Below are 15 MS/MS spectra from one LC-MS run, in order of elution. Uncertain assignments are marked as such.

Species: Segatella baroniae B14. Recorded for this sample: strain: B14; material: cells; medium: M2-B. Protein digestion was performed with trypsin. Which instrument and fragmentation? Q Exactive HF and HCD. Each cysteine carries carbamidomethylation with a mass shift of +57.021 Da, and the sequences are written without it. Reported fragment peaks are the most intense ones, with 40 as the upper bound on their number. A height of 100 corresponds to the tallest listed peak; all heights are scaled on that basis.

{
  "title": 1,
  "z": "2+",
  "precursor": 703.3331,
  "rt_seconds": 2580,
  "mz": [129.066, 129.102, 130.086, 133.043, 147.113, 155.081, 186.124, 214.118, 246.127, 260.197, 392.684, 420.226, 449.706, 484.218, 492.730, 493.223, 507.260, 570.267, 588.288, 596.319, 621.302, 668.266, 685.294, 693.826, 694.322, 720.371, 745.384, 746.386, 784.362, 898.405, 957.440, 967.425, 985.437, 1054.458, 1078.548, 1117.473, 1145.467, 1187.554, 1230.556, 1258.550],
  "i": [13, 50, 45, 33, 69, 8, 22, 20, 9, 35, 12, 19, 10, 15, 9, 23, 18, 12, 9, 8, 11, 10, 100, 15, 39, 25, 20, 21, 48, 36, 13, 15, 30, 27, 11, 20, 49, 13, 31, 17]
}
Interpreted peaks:
  147.113 y(1)
  260.197 y(2)
  420.226 y(3)
  507.260 y(4)
  621.302 y(5)
  720.371 y(6)
  570.267 b(4)
  685.294 b(5)
  784.362 b(6)
  392.684 b(6)^2+
  898.405 b(7)
  449.706 b(7)^2+
  985.437 b(8)
  493.223 b(8)^2+
  1145.467 b(9)
  1258.550 b(10)
  129.102 y(1)-H2O
  130.086 y(1)-NH3
  1230.556 y(10)-H2O
  668.266 b(5)-NH3
  967.425 b(8)-H2O
  484.218 b(8)-H2O^2+
  957.440 a(8)
  1117.473 a(9)
  693.826 precursor-H2O^2+
  694.322 precursor-NH3^2+
  186.124 int(VN-CO)
  214.118 int(VN)
  133.043 immonium C(cam)
Best hit: RSYYDVNSCIK via the M+1 peak
Match confidence: confident
Lower-ranked matches: none found

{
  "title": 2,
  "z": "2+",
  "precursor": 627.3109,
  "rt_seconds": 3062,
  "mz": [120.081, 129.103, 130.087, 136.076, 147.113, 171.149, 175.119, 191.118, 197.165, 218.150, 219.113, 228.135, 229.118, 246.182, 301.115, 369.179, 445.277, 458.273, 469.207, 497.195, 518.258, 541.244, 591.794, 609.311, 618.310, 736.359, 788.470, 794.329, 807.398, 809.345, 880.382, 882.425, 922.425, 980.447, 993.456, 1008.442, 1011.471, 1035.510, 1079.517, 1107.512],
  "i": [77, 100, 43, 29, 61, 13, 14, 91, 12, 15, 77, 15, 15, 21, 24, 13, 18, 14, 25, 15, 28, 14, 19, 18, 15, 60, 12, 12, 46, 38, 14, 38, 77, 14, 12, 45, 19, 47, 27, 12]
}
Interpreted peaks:
  147.113 y(1)
  246.182 y(2)
  445.277 y(4)
  736.359 y(7)
  807.398 y(8)
  922.425 y(9)
  1035.510 y(10)
  591.794 y(11)^2+
  219.113 b(2)
  518.258 b(5)
  809.345 b(8)
  880.382 b(9)
  1008.442 b(10)
  1107.512 b(11)
  129.103 y(1)-H2O
  130.087 y(1)-NH3
  191.118 a(2)
  980.447 a(10)
  1079.517 a(11)
  618.310 precursor-H2O^2+
  228.135 int(QV)
  229.118 int(ID)
  120.081 immonium F
Best hit: AFIDAPGDAQVK plus a sodium ion in place of a proton (+21.982 Da), site not determined
Match confidence: probable
Lower-ranked matches: none found

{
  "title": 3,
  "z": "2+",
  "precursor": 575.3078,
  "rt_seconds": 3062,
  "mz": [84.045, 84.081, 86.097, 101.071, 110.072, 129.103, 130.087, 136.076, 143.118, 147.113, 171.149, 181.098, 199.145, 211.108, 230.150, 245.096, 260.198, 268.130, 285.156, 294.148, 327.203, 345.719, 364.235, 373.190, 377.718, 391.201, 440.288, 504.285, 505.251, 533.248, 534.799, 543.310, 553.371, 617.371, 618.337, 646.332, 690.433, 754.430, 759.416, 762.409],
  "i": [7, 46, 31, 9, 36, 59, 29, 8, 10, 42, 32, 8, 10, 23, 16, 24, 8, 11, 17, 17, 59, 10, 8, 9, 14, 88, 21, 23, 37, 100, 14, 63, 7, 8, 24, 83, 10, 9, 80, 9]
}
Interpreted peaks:
  147.113 y(1)
  294.148 y(2)
  391.201 y(3)
  504.285 y(4)
  617.371 y(5)
  754.430 y(6)
  377.718 y(6)^2+
  211.108 b(2)
  268.130 b(3)
  533.248 b(5)
  646.332 b(6)
  759.416 b(7)
  129.103 y(1)-H2O
  130.087 y(1)-NH3
  230.150 y(2)-CH4SO
  327.203 y(3)-CH4SO
  373.190 y(3)-H2O
  440.288 y(4)-CH4SO
  553.371 y(5)-CH4SO
  690.433 y(6)-CH4SO
  345.719 y(6)-CH4SO^2+
  505.251 a(5)
  618.337 a(6)
  543.310 precursor-CH4SO^2+
  245.096 int(PM(ox))
  364.235 int(HIL)
  84.045 immonium Q-NH3
  84.081 immonium K-NH3
  86.097 immonium L/I
  101.071 immonium Q
  110.072 immonium H
Best hit: LN(-nh3)GQHILPM(ox)K
Match confidence: possible
Lower-ranked matches: LNGQ(-nh3)HILPM(ox)K [unlikely]

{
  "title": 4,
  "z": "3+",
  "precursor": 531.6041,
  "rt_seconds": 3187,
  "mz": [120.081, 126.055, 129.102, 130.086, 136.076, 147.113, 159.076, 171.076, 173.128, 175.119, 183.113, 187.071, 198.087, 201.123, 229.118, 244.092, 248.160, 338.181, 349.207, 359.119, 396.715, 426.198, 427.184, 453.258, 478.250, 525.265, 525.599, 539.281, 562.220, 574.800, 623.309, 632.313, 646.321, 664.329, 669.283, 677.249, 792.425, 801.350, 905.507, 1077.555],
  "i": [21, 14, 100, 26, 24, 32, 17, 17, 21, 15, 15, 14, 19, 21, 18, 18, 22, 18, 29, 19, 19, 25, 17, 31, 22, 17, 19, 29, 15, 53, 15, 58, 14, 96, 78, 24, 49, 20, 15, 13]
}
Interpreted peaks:
  147.113 y(1)
  248.160 y(2)
  349.207 y(3)
  478.250 y(4)
  664.329 y(5)
  792.425 y(6)
  396.715 y(6)^2+
  905.507 y(7)
  453.258 y(7)^2+
  1077.555 y(9)
  539.281 y(9)^2+
  574.800 y(10)^2+
  632.313 y(11)^2+
  129.102 y(1)-H2O
  130.086 y(1)-NH3
  646.321 y(5)-H2O
  623.309 y(11)-H2O^2+
  198.087 b(2)-H2O
  426.198 b(4)-H2O
  427.184 b(4)-NH3
  669.283 b(7)-H2O
  525.265 precursor-H2O^3+
  525.599 precursor-NH3^3+
  159.076 int(DA-CO)
  173.128 int(SL-CO)
  183.113 int(SL-H2O)
  187.071 int(DA)
  201.123 int(SL)
  229.118 int(LD)
  244.092 int(DAG)
  359.119 int(DAGD)
Best hit: QSLDAGDIKWETTK via the M+1 peak
Match confidence: confident
Lower-ranked matches: none found

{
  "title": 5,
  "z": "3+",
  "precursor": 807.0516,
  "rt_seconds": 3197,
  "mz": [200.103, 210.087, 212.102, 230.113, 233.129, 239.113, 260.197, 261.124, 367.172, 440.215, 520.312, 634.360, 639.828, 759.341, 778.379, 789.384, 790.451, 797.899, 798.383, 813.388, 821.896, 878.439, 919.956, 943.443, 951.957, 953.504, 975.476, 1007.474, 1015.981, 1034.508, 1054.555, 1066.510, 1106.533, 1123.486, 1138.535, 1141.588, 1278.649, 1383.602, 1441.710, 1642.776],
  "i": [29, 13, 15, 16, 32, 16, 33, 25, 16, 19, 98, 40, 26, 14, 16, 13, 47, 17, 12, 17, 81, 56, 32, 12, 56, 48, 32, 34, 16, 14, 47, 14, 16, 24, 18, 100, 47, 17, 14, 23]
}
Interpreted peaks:
  260.197 y(2)
  520.312 y(4)
  634.360 y(5)
  790.451 y(7)
  953.504 y(8)
  1054.555 y(9)
  1141.588 y(10)
  1278.649 y(11)
  639.828 y(11)^2+
  1441.710 y(12)
  778.379 y(13)^2+
  1642.776 y(14)
  821.896 y(14)^2+
  878.439 y(15)^2+
  951.957 y(16)^2+
  1015.981 y(17)^2+
  1066.510 y(18)^2+
  1138.535 y(20)^2+
  200.103 b(3)
  813.388 y(14)-NH3^2+
  919.956 y(16)-CH4SO^2+
  943.443 y(16)-NH3^2+
  1007.474 y(17)-NH3^2+
  1034.508 y(18)-CH4SO^2+
  1106.533 y(20)-CH4SO^2+
  212.102 int(NP)
  230.113 int(TQ)
  233.129 int(PY-CO)
  261.124 int(PY)
Best hit: AAGSTQM(ox)ISNYHSTYGVNPYIK via the M+1 peak
Match confidence: confident
Lower-ranked matches: none found

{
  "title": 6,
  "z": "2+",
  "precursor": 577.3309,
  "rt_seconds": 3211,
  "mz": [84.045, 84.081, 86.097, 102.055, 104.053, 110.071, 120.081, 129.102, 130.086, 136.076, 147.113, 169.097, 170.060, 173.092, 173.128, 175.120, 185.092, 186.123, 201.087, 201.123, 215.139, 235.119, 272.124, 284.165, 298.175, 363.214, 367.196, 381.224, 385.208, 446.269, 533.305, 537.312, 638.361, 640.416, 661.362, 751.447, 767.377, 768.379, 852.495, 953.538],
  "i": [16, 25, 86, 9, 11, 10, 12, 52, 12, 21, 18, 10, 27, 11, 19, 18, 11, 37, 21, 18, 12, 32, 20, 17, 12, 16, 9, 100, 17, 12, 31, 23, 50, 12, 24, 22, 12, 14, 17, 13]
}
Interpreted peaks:
  147.113 y(1)
  381.224 y(3)
  537.312 y(5)
  638.361 y(6)
  751.447 y(7)
  852.495 y(8)
  953.538 y(9)
  201.123 b(2)
  129.102 y(1)-H2O
  130.086 y(1)-NH3
  363.214 y(3)-H2O
  385.208 b(4)-H2O
  173.128 a(2)
  215.139 int(TL)
  235.119 int(PH)
  84.081 immonium K-NH3
  86.097 immonium L/I
  110.071 immonium H
Best hit: LSTTLTGVPHK
Match confidence: confident
Lower-ranked matches: none found

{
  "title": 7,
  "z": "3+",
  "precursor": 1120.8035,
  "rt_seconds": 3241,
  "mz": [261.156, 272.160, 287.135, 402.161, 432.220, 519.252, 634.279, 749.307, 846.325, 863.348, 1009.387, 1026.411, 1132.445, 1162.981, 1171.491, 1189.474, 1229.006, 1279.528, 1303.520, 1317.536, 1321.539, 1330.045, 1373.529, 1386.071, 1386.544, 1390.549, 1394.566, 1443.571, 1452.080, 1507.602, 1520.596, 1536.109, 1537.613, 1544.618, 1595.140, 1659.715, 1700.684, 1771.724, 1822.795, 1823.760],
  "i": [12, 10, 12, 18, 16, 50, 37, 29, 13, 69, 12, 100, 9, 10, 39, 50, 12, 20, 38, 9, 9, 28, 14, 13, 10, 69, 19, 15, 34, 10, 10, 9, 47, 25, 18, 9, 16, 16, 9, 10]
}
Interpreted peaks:
  261.156 y(3)
  432.220 y(5)
  519.252 y(6)
  634.279 y(7)
  749.307 y(8)
  863.348 y(9)
  1026.411 y(10)
  1303.520 y(12)
  1390.549 y(13)
  1537.613 y(14)
  1700.684 y(15)
  1771.724 y(16)
  1171.491 y(21)^2+
  1229.006 y(22)^2+
  1279.528 y(23)^2+
  1330.045 y(24)^2+
  1394.566 y(25)^2+
  1452.080 y(26)^2+
  1544.618 y(28)^2+
  1595.140 y(29)^2+
  272.160 b(3)
  1659.715 b(16)
  1822.795 b(17)
  846.325 y(9)-NH3
  1009.387 y(10)-NH3
  1373.529 y(13)-NH3
  1520.596 y(14)-NH3
  1162.981 y(21)-NH3^2+
  1321.539 y(24)-NH3^2+
  1386.071 y(25)-NH3^2+
  1443.571 y(26)-NH3^2+
  1507.602 y(27)-NH3^2+
  1536.109 y(28)-NH3^2+
  287.135 int(TGQ)
  402.161 int(TGQD)
Best hit: GITGQDETTDGNRQDAYFSNYYNDDSGNGGK via the M+1 peak
Match confidence: confident
Lower-ranked matches: none found

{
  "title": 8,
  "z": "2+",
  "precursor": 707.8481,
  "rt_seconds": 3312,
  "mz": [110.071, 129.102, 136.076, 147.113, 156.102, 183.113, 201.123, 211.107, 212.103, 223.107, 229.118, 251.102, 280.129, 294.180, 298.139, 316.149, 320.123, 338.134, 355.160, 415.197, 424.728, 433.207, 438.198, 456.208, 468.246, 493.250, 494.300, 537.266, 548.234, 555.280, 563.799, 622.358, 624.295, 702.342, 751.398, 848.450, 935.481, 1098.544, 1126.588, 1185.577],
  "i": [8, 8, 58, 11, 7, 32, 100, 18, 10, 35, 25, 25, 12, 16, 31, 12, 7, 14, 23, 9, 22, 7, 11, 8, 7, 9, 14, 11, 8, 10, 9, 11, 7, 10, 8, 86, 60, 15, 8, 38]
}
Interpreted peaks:
  147.113 y(1)
  294.180 y(2)
  494.300 y(4)
  622.358 y(5)
  751.398 y(6)
  848.450 y(7)
  424.728 y(7)^2+
  935.481 y(8)
  468.246 y(8)^2+
  1098.544 y(9)
  1185.577 y(10)
  229.118 b(2)
  316.149 b(3)
  129.102 y(1)-H2O
  211.107 b(2)-H2O
  298.139 b(3)-H2O
  548.234 b(5)-H2O
  201.123 a(2)
  223.107 int(SY-CO)
  251.102 int(SY)
  320.123 int(SYS-H2O)
  338.134 int(SYS)
  355.160 int(PEQ)
  456.208 int(PEQT)
  555.280 int(PEQTV)
  702.342 int(PEQTVF)
  136.076 immonium Y
Best hit: EVSYSPEQTVFK via the M+1 peak
Match confidence: confident
Lower-ranked matches: none found

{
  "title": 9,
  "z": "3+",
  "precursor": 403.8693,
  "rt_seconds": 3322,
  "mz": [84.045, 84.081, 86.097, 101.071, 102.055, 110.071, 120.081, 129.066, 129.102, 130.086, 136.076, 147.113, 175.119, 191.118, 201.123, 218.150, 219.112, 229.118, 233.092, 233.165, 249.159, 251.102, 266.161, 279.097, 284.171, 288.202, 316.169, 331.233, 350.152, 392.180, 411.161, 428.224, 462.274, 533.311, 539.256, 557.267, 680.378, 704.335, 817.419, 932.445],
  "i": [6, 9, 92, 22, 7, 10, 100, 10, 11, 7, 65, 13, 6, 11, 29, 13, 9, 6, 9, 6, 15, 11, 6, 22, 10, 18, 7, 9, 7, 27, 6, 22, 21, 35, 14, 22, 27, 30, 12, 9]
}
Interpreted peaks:
  147.113 y(1)
  284.171 y(2)
  428.224 y(4)
  557.267 y(5)
  704.335 y(6)
  817.419 y(7)
  932.445 y(8)
  392.180 b(3)
  129.102 y(1)-H2O
  130.086 y(1)-NH3
  266.161 y(2)-H2O
  539.256 y(5)-H2O
  249.159 a(2)
  201.123 int(DL-CO)
  229.118 int(DL)
  251.102 int(YD-CO)
  279.097 int(YD)
  411.161 int(EGSH)
  84.045 immonium E-H2O
  84.081 immonium K-NH3
  86.097 immonium L/I
  102.055 immonium E
  110.071 immonium H
  120.081 immonium F
  136.076 immonium Y
Best hit: IYDLFEGSHK via the M+1 peak
Match confidence: confident
Lower-ranked matches: none found

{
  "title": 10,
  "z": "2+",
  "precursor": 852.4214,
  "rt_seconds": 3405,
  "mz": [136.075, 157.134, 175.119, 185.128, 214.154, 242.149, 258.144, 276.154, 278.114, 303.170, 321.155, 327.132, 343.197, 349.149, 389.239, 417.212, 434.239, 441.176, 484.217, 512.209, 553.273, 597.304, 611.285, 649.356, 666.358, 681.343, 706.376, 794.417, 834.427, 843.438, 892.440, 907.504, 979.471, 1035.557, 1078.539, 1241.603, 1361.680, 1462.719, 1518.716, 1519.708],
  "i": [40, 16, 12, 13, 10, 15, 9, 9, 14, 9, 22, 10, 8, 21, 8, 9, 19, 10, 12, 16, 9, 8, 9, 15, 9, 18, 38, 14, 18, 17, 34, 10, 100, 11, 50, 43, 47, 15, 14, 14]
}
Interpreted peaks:
  276.154 y(2)
  389.239 y(3)
  649.356 y(5)
  706.376 y(6)
  892.440 y(8)
  979.471 y(9)
  1078.539 y(10)
  1241.603 y(11)
  1518.716 y(14)
  185.128 b(2)
  242.149 b(3)
  258.144 y(2)-H2O
  157.134 a(2)
  214.154 a(3)
  278.114 int(GGY)
  327.132 int(YY)
  349.149 int(AGGY)
  441.176 int(GGYY)
  136.075 immonium Y
  1519.708 y(14) iso1
Best hit: IAGGYYVSGEGPYIEK via the M+1 peak
Match confidence: confident
Lower-ranked matches: none found

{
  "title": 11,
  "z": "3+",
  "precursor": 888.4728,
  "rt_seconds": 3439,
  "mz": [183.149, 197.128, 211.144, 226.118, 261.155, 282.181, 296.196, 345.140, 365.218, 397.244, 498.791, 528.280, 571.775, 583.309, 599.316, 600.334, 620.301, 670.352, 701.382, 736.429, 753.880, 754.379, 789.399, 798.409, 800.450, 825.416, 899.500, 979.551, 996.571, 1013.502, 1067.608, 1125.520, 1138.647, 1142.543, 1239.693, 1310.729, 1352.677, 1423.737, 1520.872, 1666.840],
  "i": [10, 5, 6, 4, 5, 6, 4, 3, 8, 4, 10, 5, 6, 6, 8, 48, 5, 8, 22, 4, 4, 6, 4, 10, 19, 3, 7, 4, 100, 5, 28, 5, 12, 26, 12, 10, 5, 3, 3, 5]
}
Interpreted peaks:
  261.155 y(2)
  600.334 y(5)
  701.382 y(6)
  800.450 y(7)
  996.571 y(9)
  498.791 y(9)^2+
  1067.608 y(10)
  1138.647 y(11)
  1239.693 y(12)
  1310.729 y(13)
  1520.872 y(15)
  528.280 b(5)
  599.316 b(6)
  670.352 b(7)
  798.409 b(8)
  1013.502 b(10)
  1142.543 b(11)
  571.775 b(11)^2+
  620.301 b(12)^2+
  1352.677 b(13)
  1666.840 b(17)
  583.309 y(5)-NH3
  979.551 y(9)-NH3
  1125.520 b(11)-NH3
  753.880 b(15)-H2O^2+
  754.379 b(15)-NH3^2+
  789.399 b(16)-H2O^2+
  825.416 b(17)-NH3^2+
  183.149 int(PI-CO)
  197.128 int(PV)
  211.144 int(PI)
  282.181 int(PIA)
  296.196 int(PVV)
  345.140 int(TNE)
  397.244 int(PVVT)
Best hit: AKAQEAAQTNEPIATAAPVVTPLENK via the M+1 peak
Match confidence: confident
Lower-ranked matches: none found

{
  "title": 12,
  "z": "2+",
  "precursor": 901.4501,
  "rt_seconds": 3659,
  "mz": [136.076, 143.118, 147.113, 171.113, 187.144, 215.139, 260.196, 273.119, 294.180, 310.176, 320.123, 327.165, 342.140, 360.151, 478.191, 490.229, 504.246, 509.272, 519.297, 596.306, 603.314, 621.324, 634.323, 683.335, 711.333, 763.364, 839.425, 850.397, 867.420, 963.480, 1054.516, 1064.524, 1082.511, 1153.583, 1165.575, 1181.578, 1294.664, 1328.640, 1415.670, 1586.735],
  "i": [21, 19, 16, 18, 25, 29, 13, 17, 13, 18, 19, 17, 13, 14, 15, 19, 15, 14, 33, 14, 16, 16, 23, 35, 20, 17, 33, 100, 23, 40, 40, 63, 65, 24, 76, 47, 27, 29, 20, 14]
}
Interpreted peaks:
  147.113 y(1)
  294.180 y(2)
  509.272 y(4)
  596.306 y(5)
  683.335 y(6)
  839.425 y(8)
  1082.511 y(10)
  1181.578 y(11)
  1294.664 y(12)
  171.113 b(2)
  621.324 b(6)
  963.480 b(9)
  327.165 b(4)-H2O
  490.229 b(5)-H2O
  603.314 b(6)-H2O
  143.118 a(2)
  136.076 immonium Y
Best hit: AVSSYLVS(fo)QGVSSSQFK
Match confidence: likely
Lower-ranked matches: AVSSYLVSQGVS(fo)SSQFK [unlikely]

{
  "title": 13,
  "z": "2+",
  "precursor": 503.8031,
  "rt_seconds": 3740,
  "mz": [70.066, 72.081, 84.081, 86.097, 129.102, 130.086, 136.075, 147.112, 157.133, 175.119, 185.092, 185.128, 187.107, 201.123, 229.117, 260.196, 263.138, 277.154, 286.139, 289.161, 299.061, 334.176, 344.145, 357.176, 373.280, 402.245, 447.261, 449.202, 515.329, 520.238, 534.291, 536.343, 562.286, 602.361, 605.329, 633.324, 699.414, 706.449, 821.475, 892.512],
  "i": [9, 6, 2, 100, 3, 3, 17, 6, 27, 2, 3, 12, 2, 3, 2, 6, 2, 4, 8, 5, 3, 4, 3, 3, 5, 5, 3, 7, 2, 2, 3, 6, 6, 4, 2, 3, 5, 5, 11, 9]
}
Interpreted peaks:
  147.112 y(1)
  260.196 y(2)
  373.280 y(3)
  536.343 y(4)
  706.449 y(6)
  821.475 y(7)
  892.512 y(8)
  185.128 b(2)
  357.176 b(4)
  633.324 b(6)
  129.102 y(1)-H2O
  130.086 y(1)-NH3
  157.133 a(2)
  605.329 a(6)
  277.154 int(IY)
  286.139 int(DGI)
  334.176 int(GIY)
  447.261 int(GIYL)
  449.202 int(DGIY)
  84.081 immonium K-NH3
  86.097 immonium L/I
  136.075 immonium Y
Best hit: IADGIYLIK via the M+1 peak
Match confidence: confident
Lower-ranked matches: none found

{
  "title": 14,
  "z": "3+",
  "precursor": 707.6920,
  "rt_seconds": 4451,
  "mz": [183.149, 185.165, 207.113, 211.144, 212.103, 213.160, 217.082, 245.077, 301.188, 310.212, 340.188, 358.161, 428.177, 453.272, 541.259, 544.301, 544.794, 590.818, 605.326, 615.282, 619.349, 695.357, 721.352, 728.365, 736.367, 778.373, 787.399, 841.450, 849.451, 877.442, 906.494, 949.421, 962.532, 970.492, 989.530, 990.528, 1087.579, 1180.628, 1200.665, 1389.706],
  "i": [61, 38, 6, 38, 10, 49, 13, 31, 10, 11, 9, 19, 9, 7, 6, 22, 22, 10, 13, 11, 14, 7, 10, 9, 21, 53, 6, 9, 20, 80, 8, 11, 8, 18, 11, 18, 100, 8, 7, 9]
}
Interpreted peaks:
  605.326 y(6)
  736.367 y(7)
  849.451 y(8)
  962.532 y(9)
  1389.706 y(13)
  695.357 y(13)^2+
  245.077 b(2)
  358.161 b(3)
  217.082 a(2)
Best hit: DELYPIPNSEIIMSNGSLK via the M+1 peak
Match confidence: probable
Lower-ranked matches: none found

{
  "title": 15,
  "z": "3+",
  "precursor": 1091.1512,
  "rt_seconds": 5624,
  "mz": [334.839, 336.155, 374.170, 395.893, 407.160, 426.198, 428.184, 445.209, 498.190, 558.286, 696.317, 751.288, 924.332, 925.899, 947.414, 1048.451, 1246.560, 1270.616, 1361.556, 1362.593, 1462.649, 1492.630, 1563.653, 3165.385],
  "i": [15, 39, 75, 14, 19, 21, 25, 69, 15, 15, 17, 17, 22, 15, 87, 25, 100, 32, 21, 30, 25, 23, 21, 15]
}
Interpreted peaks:
  751.288 y(6)
  947.414 y(8)
  1048.451 y(9)
  1246.560 y(11)
  1492.630 y(13)
  1563.653 y(14)
  407.160 b(3)
  924.332 b(7)
  1462.649 b(13)
Best hit: YENWDDTPSLLGAIMAMDPTTPVMNDEDK via the M+2 peak
Match confidence: probable
Lower-ranked matches: none found